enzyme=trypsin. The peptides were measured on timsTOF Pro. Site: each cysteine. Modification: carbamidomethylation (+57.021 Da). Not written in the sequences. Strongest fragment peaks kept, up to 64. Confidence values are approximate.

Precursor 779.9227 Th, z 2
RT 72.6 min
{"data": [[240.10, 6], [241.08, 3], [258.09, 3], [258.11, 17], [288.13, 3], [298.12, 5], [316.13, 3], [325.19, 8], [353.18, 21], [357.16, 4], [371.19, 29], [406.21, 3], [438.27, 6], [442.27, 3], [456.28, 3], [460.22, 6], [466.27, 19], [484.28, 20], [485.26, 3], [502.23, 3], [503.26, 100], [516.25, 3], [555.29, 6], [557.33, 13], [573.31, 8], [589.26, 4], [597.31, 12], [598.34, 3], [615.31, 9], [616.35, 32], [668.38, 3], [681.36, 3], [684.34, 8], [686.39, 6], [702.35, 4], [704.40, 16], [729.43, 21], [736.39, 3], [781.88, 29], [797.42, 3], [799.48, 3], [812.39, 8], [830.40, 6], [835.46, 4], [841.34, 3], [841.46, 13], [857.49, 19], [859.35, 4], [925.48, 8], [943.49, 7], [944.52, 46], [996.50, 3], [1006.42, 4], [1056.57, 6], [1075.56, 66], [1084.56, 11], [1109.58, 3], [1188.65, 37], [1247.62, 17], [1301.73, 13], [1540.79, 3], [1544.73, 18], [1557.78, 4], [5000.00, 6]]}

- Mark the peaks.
  406.21  y3 +CVK
503.26  y4 +P
616.35  y5 +L
729.43  y6 +I
857.49  y7 +Q
944.52  y8 +S
1075.56  y9 +M
1188.65  y10 +I
1301.73  y11 +I
258.11  b2 +EQ
371.19  b3 +I
484.28  b4 +I
615.31  b5 +M
702.35  b6 +S
830.40  b7 +Q
943.49  b8 +I
1056.57  b9 +L
485.26  y4-H2O
240.10  b2-H2O
241.08  b2-NH3
353.18  b3-H2O
466.27  b4-H2O
597.31  b5-H2O
684.34  b6-H2O
812.39  b7-H2O
925.48  b8-H2O
456.28  a4
258.09  internal PC
357.16  internal PCV
460.22  internal IMSQ

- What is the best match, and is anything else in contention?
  {"EQIIMSQILPCVK": "99%"}

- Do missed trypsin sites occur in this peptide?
  Zero.

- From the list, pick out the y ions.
  y3, y4, y5, y6, y7, y8, y9, y10 and y11.